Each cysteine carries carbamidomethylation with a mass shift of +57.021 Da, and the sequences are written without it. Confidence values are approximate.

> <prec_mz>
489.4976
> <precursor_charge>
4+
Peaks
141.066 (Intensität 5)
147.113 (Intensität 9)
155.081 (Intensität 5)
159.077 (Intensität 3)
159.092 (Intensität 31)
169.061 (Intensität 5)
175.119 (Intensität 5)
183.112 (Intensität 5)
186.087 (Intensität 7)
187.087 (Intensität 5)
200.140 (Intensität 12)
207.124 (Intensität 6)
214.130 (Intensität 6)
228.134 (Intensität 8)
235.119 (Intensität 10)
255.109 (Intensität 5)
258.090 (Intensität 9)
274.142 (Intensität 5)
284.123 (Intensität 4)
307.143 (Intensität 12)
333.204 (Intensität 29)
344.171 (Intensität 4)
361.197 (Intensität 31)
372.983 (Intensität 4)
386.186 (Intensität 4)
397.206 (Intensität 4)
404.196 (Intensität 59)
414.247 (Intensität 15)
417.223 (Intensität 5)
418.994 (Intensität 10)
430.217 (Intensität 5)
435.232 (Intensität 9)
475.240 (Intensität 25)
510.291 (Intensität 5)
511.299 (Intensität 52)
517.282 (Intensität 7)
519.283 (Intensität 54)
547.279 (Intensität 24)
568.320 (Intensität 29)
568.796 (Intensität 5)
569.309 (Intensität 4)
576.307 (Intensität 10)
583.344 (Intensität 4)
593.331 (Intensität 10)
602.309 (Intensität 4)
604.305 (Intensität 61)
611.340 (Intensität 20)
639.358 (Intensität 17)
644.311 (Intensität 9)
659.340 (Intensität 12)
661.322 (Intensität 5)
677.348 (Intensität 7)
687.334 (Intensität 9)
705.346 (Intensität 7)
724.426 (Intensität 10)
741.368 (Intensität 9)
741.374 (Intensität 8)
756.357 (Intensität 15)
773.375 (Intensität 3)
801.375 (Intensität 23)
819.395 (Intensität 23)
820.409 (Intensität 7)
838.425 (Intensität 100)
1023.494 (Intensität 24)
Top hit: RGFWGTNLGQPHSLPCK
Estimated probability: 99%
Precursor error: -1.0 ppm
Intensity explained: 67%
Bonds covered: 13 of 16
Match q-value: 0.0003
Peak identities: 838.425 -> y7+, 604.305 -> b5+, 404.196 -> y3+, 519.283 -> a4+, 361.197 -> b3+, 159.092 -> immonium W, 333.204 -> a3+, 547.279 -> b4+, 1023.494 -> y9+, 801.375 -> b7-H2O+, 819.395 -> b7+, 200.140 -> int(NL-CO), 307.143 -> y2+, 576.307 -> a5+, 235.119 -> int(PH), 258.090 -> int(PC), 687.334 -> b6-H2O+, 147.113 -> y1+, 435.232 -> int(PHSL), 228.134 -> int(NL), 741.374 -> y6+, 517.282 -> y4+, 186.087 -> int(GQ), 820.409 -> y7-H2O+, 705.346 -> b6+, 677.348 -> a6+, 214.130 -> b2+, 207.124 -> int(PH-CO), 568.796 -> y10++, 141.066 -> int(GT-H2O), 274.142 -> b4++, 344.171 -> b3-NH3+, 386.186 -> y3-H2O+, 159.077 -> int(GT)

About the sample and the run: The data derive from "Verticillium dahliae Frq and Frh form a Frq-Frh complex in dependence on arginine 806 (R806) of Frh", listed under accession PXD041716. In terms of species, the sample is from Verticillium dahliae JR2. Digestion of the proteins employed trypsin. The peptides were measured on Q Exactive HF. Multiply charged fragments may be listed at their singly charged m/z, since the data were charge-deconvoluted.